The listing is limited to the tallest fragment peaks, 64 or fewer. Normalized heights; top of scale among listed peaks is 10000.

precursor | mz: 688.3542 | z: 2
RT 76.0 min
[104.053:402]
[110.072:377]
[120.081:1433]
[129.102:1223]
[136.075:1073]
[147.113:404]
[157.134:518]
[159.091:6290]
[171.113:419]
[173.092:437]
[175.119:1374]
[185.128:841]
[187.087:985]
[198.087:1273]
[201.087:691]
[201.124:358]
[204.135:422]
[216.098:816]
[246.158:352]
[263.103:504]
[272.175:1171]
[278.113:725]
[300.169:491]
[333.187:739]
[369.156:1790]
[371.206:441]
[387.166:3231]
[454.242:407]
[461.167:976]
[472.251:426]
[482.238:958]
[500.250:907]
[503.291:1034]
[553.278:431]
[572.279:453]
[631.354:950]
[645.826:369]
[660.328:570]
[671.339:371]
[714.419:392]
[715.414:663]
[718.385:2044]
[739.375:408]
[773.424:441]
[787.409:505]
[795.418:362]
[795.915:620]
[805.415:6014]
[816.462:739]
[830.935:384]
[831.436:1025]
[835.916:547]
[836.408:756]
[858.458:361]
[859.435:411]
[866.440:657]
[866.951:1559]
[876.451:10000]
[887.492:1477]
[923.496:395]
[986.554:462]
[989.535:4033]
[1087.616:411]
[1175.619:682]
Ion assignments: 175.119: y1+, 246.158: y2+, 333.187: y3+, 503.291: y5+, 631.354: y6+, 718.385: y7+, 805.415: y8+, 876.451: y9+, 989.535: y10+, 1175.619: y11+, 201.087: b2+, 387.166: b3+, 500.250: b4+, 787.409: y8-H2O+, 859.435: y9-NH3+, 369.156: b3-H2O+, 482.238: b4-H2O+, 553.278: b5-H2O+, 173.092: a2+, 157.134: int(LA-CO), 171.113: int(GL), 185.128: int(LA), 198.087: int(SQ-H2O), 201.124: int(LS), 216.098: int(SQ), 272.175: int(WL-CO), 300.169: int(WL), 371.206: int(AWL), 159.091: Imm-W
Sequence: EAWLASSQGLSAR
Match confidence: high, 99%
Molecular formula: C59H94N18O20
Monoisotopic mass: 1374.6892 Da
Precursor error: +3.4 ppm
Backbone bonds with an ion: 10 of 12
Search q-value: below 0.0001
Observed mass: 1374.694 Da
Order taken from the database: E1-A2, G9-L10
Further peaks fit a co-eluting peptide: MGTTVATNALLER (2+, m/z 688.86): 715.414: y6+, 816.462: y7+, 887.492: y8+, 1087.616: y10+

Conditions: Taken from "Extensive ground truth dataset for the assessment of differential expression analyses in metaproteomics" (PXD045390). Protein digestion was performed with trypsin. Spectra from Orbitrap Exploris 480, fragmentation method HCD.